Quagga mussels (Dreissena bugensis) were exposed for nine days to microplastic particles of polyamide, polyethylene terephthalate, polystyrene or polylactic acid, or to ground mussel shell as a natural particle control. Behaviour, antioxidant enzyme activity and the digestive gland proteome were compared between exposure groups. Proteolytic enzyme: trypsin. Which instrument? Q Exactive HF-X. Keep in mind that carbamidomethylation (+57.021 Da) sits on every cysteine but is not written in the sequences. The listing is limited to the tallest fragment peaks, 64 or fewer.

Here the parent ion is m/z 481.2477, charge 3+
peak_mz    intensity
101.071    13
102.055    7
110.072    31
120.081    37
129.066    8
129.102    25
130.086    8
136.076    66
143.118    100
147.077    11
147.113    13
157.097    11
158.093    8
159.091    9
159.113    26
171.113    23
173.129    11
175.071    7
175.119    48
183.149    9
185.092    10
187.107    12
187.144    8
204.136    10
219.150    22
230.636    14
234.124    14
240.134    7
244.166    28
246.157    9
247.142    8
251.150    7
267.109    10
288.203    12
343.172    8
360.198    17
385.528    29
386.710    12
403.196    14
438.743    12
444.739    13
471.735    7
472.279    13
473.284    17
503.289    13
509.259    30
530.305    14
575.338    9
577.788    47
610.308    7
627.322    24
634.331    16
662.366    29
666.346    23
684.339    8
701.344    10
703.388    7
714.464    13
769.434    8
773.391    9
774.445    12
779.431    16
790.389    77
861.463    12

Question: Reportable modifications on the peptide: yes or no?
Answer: Modifications to report: none.

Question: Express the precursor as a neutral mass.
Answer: Computed: 1440.721 Da. Method: (m/z − 1.00728) × 3.

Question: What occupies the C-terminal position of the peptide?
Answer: Arginine, written R.

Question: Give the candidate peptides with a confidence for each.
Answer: SSLHELWEERR
Conf.: very likely, 90%

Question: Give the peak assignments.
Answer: 175.119 is y1 | 230.636 is y3++ | 444.739 is y6++ | 509.259 is y7++ | 577.788 is y8++ | 385.528 is y8+++ | 634.331 is y9++ | 175.071 is b2 | 158.093 is y1-NH3 | 147.077 is a2 | 102.055 is immonium E | 110.072 is immonium H | 159.091 is immonium W